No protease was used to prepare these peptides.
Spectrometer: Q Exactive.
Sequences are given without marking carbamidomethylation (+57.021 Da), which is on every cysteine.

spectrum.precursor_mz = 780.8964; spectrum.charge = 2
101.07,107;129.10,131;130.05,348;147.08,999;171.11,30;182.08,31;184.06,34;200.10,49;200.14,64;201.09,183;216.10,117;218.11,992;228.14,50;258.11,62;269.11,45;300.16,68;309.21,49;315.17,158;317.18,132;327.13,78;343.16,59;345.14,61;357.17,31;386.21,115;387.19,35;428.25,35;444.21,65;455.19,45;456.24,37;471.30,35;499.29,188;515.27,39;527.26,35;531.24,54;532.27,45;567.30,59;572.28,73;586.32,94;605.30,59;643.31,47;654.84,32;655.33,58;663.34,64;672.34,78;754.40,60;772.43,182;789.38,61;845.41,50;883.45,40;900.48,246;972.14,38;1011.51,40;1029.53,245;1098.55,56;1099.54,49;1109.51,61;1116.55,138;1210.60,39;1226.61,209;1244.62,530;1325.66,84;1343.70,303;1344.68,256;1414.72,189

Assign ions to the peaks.
y1: 147.08
y2: 218.11
b12: 1244.62
y1-NH3: 130.05
b13: 1343.70
b9: 900.48
b10: 1029.53
b12-H2O: 1226.61
b14: 1414.72
b5: 499.29
y2-NH3: 201.09
b8: 772.43
b3: 315.17
b11: 1116.55
y3: 317.18
int. SQ: 216.10
b4: 386.21
imm. Q: 101.07
b6: 586.32
int. QES-H2O: 327.13
b13^2+: 672.34
y3-NH3: 300.16
int. SVQE: 444.21
b2: 200.14
b13-H2O^2+: 663.34
int. QE: 258.11
y7: 789.38
int. QES: 345.14
b11-H2O: 1098.55
int. VQ: 228.14
y2-H2O: 200.10
b11-NH3: 1099.54
y6-H2O: 643.31
y5: 532.27
b10-H2O: 1011.51
b9-NH3: 883.45
b10^2+: 515.27
int. KDAL: 428.25
a5: 471.30
int. VA: 171.11

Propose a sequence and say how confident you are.
AKDALSSVQESQVAQ - 0.99

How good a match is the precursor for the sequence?
The theoretical value, m/z 780.8968, yields a relative error of -0.6 ppm.